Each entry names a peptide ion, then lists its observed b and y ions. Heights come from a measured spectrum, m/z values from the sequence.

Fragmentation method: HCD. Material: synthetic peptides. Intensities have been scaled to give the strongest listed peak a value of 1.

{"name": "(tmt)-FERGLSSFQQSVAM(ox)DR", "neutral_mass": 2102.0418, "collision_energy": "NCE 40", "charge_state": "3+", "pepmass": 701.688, "peak_mz": [175.1190, 290.1459, 331.6948, 360.2055, 377.2386, 416.7476, 437.1813, 460.2636, 503.7796, 506.2812, 508.2184, 577.3138, 607.2868, 641.3431, 662.3823, 694.3188, 705.3724, 719.4038, 748.8884, 798.4226, 822.3774, 833.9412, 919.5199, 1006.5519, 1153.6204, 1281.6790, 1409.7374, 1496.7695], "RelativeIntensity": [1.00, 0.18, 0.10, 0.04, 0.10, 0.03, 0.02, 0.06, 0.19, 0.13, 0.05, 0.21, 0.03, 0.47, 0.04, 0.07, 0.36, 0.03, 0.34, 0.08, 0.03, 0.07, 0.03, 0.06, 0.09, 0.09, 0.02, 0.01], "ion": ["y1", "y2", "b3^2", "b4^2", "b1", "b5^2", "y3", "b6^2", "b7^2", "b2", "y4", "b8^2", "y5", "b9^2", "b3", "y6", "b10^2", "b4", "b11^2", "b12^2", "y7", "b13^2", "b6", "b7", "b8", "b9", "b10", "b11"]}

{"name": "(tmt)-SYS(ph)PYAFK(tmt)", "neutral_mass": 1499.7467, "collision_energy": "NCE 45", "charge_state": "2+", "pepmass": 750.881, "peak_mz": [317.2022, 376.2757, 480.2656, 523.3442, 594.3813, 757.4446, 854.4974], "RelativeIntensity": [1.00, 0.63, 0.35, 0.42, 0.36, 0.11, 0.24], "ion": ["b1", "y1", "b2", "y2", "y3", "y4", "y5"]}

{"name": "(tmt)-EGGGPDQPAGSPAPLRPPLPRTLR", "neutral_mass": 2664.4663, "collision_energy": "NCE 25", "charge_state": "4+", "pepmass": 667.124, "peak_mz": [175.1190, 359.2128, 416.2343, 473.2557, 475.3007, 495.3122, 524.3229, 530.2772, 543.3300, 599.3600, 642.0461, 658.4197, 693.9382, 712.7394, 742.3569, 742.4646, 769.7609, 785.9807, 814.4914, 831.1255, 850.0099, 870.4155, 898.5363, 962.5656, 1020.0791, 1038.5054, 1095.5269, 1182.5588], "RelativeIntensity": [0.02, 0.02, 0.02, 0.07, 0.01, 0.19, 0.06, 0.33, 0.03, 1.00, 0.19, 0.05, 0.02, 0.02, 0.26, 0.71, 0.03, 0.14, 0.60, 0.03, 0.24, 0.88, 0.98, 0.02, 0.02, 0.02, 0.02, 0.06], "ion": ["y1", "b1", "b2", "b3", "y8^2", "y13^3", "y14^3", "b4", "y15^3", "y17^3", "y18^3", "y11^2", "y12^2", "y20^3", "b6", "y13^2", "y23^3", "y14^2", "y15^2", "b23^3", "y16^2", "b7", "y17^2", "y18^2", "y19^2", "b9", "b10", "b11"]}

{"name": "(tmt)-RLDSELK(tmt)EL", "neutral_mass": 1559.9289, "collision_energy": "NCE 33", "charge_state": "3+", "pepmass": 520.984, "peak_mz": [132.1019, 193.6393, 261.1445, 307.6948, 351.2108, 415.7321, 472.2741, 614.3823, 618.4024, 650.9031, 701.4144, 715.4244, 731.4865, 830.4570, 860.5291, 947.5611], "RelativeIntensity": [0.05, 0.02, 0.01, 1.00, 0.04, 0.17, 0.04, 0.03, 0.14, 0.06, 0.04, 0.04, 0.09, 0.02, 0.03, 0.24], "ion": ["y1", "b1^2", "y2", "b3^2", "b4^2", "b5^2", "b6^2", "b3", "y3", "b7^2", "b4", "b8^2", "y4", "b5", "y5", "y6"]}

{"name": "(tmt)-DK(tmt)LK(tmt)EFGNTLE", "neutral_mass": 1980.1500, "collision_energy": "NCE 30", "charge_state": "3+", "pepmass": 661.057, "peak_mz": [148.0604, 261.1445, 345.1971, 351.7312, 408.2732, 586.9022, 651.4235, 724.9576, 753.4684, 810.4899, 818.9874, 861.0137, 917.5557], "RelativeIntensity": [1.00, 1.00, 0.80, 0.30, 0.20, 0.40, 0.40, 0.20, 0.20, 0.70, 0.30, 0.90, 0.20], "ion": ["y1", "y2", "b1", "b2^2", "b3^2", "b4^2", "b5^2", "b6^2", "b7^2", "b8^2", "y10^2", "b9^2", "b10^2"]}

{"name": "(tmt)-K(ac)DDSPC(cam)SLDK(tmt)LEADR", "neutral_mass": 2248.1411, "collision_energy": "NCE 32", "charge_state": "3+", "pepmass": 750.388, "peak_mz": [175.1190, 361.1830, 400.2757, 480.7874, 490.2256, 515.3027, 594.8429, 630.3297, 638.3589, 717.3616, 766.9006, 810.4167, 823.9266, 867.9301, 880.4687, 925.4436, 944.9900, 960.5676, 1038.0220, 1289.5881], "RelativeIntensity": [1.00, 0.35, 0.50, 0.99, 0.05, 0.37, 0.08, 0.95, 0.09, 0.44, 0.22, 1.00, 0.26, 0.32, 0.12, 0.23, 0.22, 0.11, 0.66, 0.23], "ion": ["y1", "y3", "b1", "y6^2", "y4", "b2", "y8^2", "b3", "y9^2", "b4", "y11^2", "y12^2", "b10^2", "y13^2", "b11^2", "y14^2", "b12^2", "y6", "b14^2", "b9"]}

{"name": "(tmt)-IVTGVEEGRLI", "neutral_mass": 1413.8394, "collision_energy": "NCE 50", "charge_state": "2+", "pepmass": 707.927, "peak_mz": [132.1019, 245.1860, 343.2543, 401.2871, 442.3227, 458.3085, 543.3704, 587.3511, 600.3918, 699.4603, 716.3937, 828.5028, 872.4836, 957.5454, 973.5313, 1014.5669, 1072.5997], "RelativeIntensity": [0.05, 0.13, 1.00, 0.04, 0.37, 0.25, 0.19, 0.09, 0.45, 0.12, 0.02, 0.07, 0.03, 0.01, 0.02, 0.02, 0.02], "ion": ["y1", "y2", "b1", "y3", "b2", "y4", "b3", "y5", "b4", "b5", "y6", "b6", "y8", "b7", "y9", "b8", "y10"]}

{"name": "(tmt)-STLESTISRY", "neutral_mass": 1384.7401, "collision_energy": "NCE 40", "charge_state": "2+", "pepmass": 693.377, "peak_mz": [182.0812, 317.2022, 338.1823, 418.2499, 425.2143, 531.3340, 538.2984, 602.8404, 639.3461, 660.3766, 726.3781, 747.4086, 848.4563, 855.4207, 961.5403, 968.5048, 1048.5724, 1069.5524], "RelativeIntensity": [0.08, 0.45, 0.12, 0.54, 0.17, 0.63, 0.11, 0.49, 0.10, 1.00, 0.59, 0.68, 0.91, 0.24, 0.18, 0.24, 0.24, 0.35], "ion": ["y1", "b1", "y2", "b2", "y3", "b3", "y4", "b9^2", "y5", "b4", "y6", "b5", "b6", "y7", "b7", "y8", "b8", "y9"]}

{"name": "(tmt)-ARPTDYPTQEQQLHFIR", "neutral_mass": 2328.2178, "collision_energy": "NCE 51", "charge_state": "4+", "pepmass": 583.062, "peak_mz": [175.1190, 229.1579, 286.6688, 288.2030, 301.2073, 328.2081, 385.7216, 435.2714, 457.3084, 467.2532, 515.7796, 566.3034, 572.3303, 630.3327, 685.4144, 770.4358, 813.4730, 933.4991], "RelativeIntensity": [0.20, 0.03, 0.03, 0.06, 0.03, 0.02, 1.00, 0.13, 0.03, 0.18, 0.07, 0.04, 0.09, 0.02, 0.04, 0.15, 0.01, 0.03], "ion": ["y1", "b2^2", "y4^2", "y2", "b1", "b4^2", "b5^2", "y3", "b2", "b6^2", "b7^2", "b8^2", "y4", "b9^2", "y5", "b5", "y6", "b6"]}

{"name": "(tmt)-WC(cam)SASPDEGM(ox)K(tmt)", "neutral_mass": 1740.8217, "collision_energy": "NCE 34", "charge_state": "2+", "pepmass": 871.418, "peak_mz": [376.2757, 416.2495, 523.3112, 576.2802, 580.3326, 663.3122, 709.3752, 734.3493, 821.3813, 824.4022, 921.4549, 1008.4869, 1033.4611, 1079.5240, 1162.5037, 1166.5560, 1219.5251, 1326.5867], "RelativeIntensity": [0.60, 0.87, 0.04, 0.47, 0.23, 0.39, 0.28, 0.62, 1.00, 0.17, 0.27, 0.11, 0.61, 0.04, 0.19, 0.07, 0.09, 0.07], "ion": ["y1", "b1", "y2", "b2", "y3", "b3", "y4", "b4", "b5", "y5", "y6", "y7", "b7", "y8", "b8", "y9", "b9", "y10"]}

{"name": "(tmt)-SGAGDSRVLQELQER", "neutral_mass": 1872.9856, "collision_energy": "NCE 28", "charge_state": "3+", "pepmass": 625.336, "peak_mz": [175.1190, 430.7248, 545.3042, 600.8303, 617.3092, 629.3491, 665.3516, 674.3468, 721.8937, 785.9230, 850.4443, 860.4424], "RelativeIntensity": [0.04, 0.02, 0.03, 0.01, 0.43, 1.00, 0.04, 0.01, 0.02, 0.01, 0.04, 0.02], "ion": ["y1", "b7^2", "y4", "b10^2", "b5", "y10^2", "b11^2", "y5", "b12^2", "b13^2", "b14^2", "b7"]}

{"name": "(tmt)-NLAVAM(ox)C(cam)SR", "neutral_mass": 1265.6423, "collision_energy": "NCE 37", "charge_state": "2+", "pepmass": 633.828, "peak_mz": [175.1190, 262.1510, 344.2131, 422.1816, 457.2972, 528.3343, 627.4027, 640.2542, 698.4398, 739.3226, 810.3597, 845.4752, 923.4437, 1092.5380], "RelativeIntensity": [0.65, 0.19, 0.90, 0.17, 0.58, 0.94, 1.00, 0.06, 0.81, 0.08, 0.12, 0.12, 0.10, 0.06], "ion": ["y1", "y2", "b1", "y3", "b2", "b3", "b4", "y5", "b5", "y6", "y7", "b6", "y8", "b8"]}

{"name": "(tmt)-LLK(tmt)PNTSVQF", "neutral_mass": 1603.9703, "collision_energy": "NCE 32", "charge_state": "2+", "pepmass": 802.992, "peak_mz": [166.0863, 294.1448, 343.2543, 393.2133, 456.3383, 512.8496, 563.3734, 606.8895, 656.4236, 720.4529, 792.3887, 813.5963, 1024.6919, 1125.7396, 1149.6465, 1212.7716, 1262.7306, 1311.8401], "RelativeIntensity": [0.02, 0.08, 0.14, 0.02, 0.12, 0.10, 0.18, 0.81, 0.78, 1.00, 0.16, 0.37, 0.04, 0.04, 0.10, 0.11, 0.10, 0.12], "ion": ["y1", "y2", "b1", "y3", "b2", "b5^2", "b6^2", "b7^2", "b8^2", "b9^2", "y7", "b3", "b5", "b6", "y8", "b7", "y9", "b8"]}

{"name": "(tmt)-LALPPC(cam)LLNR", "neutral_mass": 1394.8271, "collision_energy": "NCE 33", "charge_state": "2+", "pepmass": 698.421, "peak_mz": [175.1190, 289.1619, 343.2543, 402.2459, 414.2914, 435.2367, 515.3300, 527.3754, 624.4282, 772.4134, 869.4662, 881.5116, 982.5502, 994.5957, 1053.5874, 1107.6798, 1221.7227], "RelativeIntensity": [0.16, 0.03, 0.40, 0.02, 0.64, 0.06, 0.02, 1.00, 0.03, 0.07, 0.81, 0.06, 0.14, 0.05, 0.27, 0.03, 0.04], "ion": ["y1", "y2", "b1", "y3", "b2", "y7^2", "y4", "b3", "b4", "y6", "y7", "b6", "y8", "b7", "y9", "b8", "b9"]}